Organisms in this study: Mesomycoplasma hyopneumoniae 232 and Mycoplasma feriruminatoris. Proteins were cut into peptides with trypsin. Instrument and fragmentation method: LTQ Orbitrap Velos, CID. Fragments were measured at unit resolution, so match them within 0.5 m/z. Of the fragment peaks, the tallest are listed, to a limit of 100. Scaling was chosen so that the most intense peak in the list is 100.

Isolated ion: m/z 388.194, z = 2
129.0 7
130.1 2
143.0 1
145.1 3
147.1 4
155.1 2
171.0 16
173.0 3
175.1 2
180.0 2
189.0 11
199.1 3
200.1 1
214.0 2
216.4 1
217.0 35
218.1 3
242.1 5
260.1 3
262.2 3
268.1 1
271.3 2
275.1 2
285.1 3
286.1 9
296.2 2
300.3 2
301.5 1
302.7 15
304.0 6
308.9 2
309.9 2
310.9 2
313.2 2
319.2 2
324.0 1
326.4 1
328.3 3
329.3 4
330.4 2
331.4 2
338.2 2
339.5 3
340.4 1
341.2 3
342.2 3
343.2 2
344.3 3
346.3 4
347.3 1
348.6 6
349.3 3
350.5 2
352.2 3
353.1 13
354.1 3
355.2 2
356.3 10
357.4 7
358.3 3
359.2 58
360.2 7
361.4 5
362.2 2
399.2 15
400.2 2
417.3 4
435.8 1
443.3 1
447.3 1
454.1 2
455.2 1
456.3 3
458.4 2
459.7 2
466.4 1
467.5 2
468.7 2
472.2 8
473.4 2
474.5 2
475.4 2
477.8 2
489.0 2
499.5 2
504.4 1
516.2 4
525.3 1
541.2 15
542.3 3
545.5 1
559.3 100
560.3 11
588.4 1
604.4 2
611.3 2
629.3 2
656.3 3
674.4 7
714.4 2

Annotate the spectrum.
| m/z | ion |
|---|---|
| 129.0 | y1-H2O |
| 147.1 | y1 |
| 189.0 | a2 |
| 199.1 | b2-H2O |
| 217.0 | b2 |
| 262.2 | y2 |
| 286.1 | b3-H2O |
| 304.0 | b3 |
| 359.2 | y3 |
| 360.2 | y3 M+1 |
| 399.2 | b4-H2O |
| 400.2 | b4-H2O M+1 |
| 417.3 | b4 |
| 472.2 | y4 |
| 473.4 | y4 M+1 |
| 541.2 | y5-H2O |
| 559.3 | y5 |
| 560.3 | y5 M+1 |
| 611.3 | b6-H2O |
| 629.3 | b6 |
| 656.3 | y6-H2O |
| 674.4 | y6 |

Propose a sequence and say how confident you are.
TDSIPDK (99%)

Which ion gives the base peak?
The identity of the m/z 559.3 peak is y5: the last 5 residues (SIPDK), charge 1+.